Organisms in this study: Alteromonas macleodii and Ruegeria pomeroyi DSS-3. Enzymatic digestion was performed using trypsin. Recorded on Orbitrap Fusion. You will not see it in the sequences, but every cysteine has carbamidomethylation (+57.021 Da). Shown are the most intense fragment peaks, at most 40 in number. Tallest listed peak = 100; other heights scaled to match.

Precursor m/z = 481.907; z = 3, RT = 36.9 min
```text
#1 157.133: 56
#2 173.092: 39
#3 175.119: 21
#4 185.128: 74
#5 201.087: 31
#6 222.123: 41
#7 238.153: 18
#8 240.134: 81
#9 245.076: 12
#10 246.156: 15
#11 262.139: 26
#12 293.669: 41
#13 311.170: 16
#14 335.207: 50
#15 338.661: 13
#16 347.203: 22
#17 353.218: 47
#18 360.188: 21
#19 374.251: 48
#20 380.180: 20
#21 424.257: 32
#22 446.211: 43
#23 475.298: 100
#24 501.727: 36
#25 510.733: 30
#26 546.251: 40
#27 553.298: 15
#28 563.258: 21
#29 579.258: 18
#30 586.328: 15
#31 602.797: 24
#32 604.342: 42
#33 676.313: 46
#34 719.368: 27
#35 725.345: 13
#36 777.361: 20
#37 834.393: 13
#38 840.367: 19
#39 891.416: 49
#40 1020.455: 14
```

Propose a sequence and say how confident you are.
  (pyro)-QKLAEGDDETARK (99%)

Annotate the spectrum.
y3 at 374.251 | y4 at 475.298 | y4^2+ at 238.153 | y5 at 604.342 | y6 at 719.368 | y6^2+ at 360.188 | y7 at 834.393 | y8 at 891.416 | y8^2+ at 446.211 | y9 at 1020.455 | y9^2+ at 510.733 | y10^2+ at 546.251 | y11^2+ at 602.797 | b2 at 240.134 | b3 at 353.218 | b4 at 424.257 | b5 at 553.298 | b7 at 725.345 | b8 at 840.367 | y5-H2O at 586.328 | y5-H2O^2+ at 293.669 | y9-H2O^2+ at 501.727 | b2-H2O at 222.123 | b3-H2O at 335.207 | internal LA-CO at 157.133 | internal TA at 173.092 | internal LA at 185.128 | internal AE at 201.087 | internal DE at 245.076

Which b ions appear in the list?
b2, b3, b4, b5, b7 and b8.